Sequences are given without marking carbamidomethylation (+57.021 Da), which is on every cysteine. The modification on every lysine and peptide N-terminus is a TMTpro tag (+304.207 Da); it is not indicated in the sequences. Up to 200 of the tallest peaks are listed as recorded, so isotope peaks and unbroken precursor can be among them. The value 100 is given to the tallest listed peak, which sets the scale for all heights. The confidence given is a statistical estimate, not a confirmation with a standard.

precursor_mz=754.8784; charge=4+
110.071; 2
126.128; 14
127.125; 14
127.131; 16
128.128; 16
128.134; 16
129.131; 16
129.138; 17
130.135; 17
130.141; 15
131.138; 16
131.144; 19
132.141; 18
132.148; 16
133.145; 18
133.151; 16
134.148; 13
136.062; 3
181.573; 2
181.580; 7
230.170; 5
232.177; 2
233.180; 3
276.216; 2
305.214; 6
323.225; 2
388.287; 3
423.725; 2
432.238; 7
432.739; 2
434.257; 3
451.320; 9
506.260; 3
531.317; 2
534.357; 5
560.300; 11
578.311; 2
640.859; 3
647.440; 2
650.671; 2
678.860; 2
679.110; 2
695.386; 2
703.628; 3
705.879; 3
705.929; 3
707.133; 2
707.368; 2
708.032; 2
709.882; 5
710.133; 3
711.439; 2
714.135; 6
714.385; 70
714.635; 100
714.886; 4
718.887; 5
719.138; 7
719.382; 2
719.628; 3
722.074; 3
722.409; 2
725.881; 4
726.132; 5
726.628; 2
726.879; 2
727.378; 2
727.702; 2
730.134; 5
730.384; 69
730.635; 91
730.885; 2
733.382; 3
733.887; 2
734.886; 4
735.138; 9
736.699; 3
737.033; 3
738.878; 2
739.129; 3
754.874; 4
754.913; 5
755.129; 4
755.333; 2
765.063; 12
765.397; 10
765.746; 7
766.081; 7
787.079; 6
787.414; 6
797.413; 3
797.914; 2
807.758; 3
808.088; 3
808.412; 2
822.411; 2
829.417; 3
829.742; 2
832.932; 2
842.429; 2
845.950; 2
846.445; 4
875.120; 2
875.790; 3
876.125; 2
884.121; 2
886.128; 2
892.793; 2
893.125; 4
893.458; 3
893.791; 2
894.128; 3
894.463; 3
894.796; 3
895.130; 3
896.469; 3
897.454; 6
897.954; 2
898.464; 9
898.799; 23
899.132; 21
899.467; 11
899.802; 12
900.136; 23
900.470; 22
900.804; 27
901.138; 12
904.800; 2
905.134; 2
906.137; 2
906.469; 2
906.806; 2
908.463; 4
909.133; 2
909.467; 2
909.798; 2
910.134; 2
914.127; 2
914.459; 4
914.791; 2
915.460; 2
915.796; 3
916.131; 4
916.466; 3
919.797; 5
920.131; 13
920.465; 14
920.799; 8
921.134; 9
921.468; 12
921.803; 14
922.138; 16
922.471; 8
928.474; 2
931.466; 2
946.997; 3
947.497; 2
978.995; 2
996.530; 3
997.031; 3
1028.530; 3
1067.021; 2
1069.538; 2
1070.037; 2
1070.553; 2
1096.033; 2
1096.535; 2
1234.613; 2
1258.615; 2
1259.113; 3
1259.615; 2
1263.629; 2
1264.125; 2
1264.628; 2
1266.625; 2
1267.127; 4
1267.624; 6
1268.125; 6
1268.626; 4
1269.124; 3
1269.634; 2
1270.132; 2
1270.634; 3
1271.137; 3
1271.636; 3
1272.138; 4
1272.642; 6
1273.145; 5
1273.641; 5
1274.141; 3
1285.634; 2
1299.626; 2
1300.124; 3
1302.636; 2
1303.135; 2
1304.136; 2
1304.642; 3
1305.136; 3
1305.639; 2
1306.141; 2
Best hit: EGS[+79.9663]FRVTTATEQAEREEIM[+15.9949]K (confidence 95%)
Bonds covered: 9 of 19
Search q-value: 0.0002
Protein's organism: Mus musculus
Observed mass: 3015.484 Da
Peak labels:
- 126.128: tag reporter
- 127.125: tag reporter
- 127.131: tag reporter
- 128.128: tag reporter
- 128.134: tag reporter
- 129.131: tag reporter
- 129.138: tag reporter
- 130.135: tag reporter
- 130.141: tag reporter
- 131.138: tag reporter
- 131.144: tag reporter
- 132.141: tag reporter
- 132.148: tag reporter
- 133.145: tag reporter
- 133.151: tag reporter
- 134.148: tag reporter
- 305.214: cleaved tag
- 432.238: b5-H3PO4 2+
- 432.739: b5-H3PO4 2+ isotope
- 434.257: b1
- 451.320: y1
- 534.357: y2-CH4SO
- 560.300: b3-H3PO4
- 647.440: y3-CH4SO
- 695.386: y9-CH4SO 2+
- 707.368: b4-H3PO4
- 711.439: y3
- 727.378: y9 2+
- 730.384: prec-H3PO4 4+
- 730.635: prec-H3PO4 4+ isotope
- 730.885: prec-H3PO4 4+ 2nd isotope
- 733.382: b11-H3PO4 2+
- 733.887: b11-H3PO4 2+ isotope
- 738.878: prec-CH4SO 4+
- 739.129: prec-CH4SO 4+ isotope
- 754.874: prec 4+
- 755.129: prec 4+ isotope
- 787.079: y17 3+
- 787.414: y17 3+ isotope
- 797.413: b12-H3PO4 2+
- 797.914: b12-H3PO4 2+ isotope
- 832.932: b13-H3PO4 2+
- 842.429: y11 2+
- 896.469: y13-CH4SO 2+
- 897.454: b14-H3PO4 2+
- 897.954: b14-H3PO4 2+ isotope
- 928.474: y13 2+
- 946.997: y14-CH4SO 2+
- 947.497: y14-CH4SO 2+ isotope
- 978.995: y14 2+
- 996.530: y15-CH4SO 2+
- 997.031: y15-CH4SO 2+ isotope
- 1028.530: y15 2+
- 1234.613: b19-H3PO4 2+

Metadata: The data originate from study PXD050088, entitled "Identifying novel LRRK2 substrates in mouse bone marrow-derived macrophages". Species: Mus musculus. Sample conditions: material: bone marrow-derived macrophages. Enzymatic digestion was performed using trypsin. Fragmentation was carried out by HCD, with Orbitrap Eclipse as the instrument.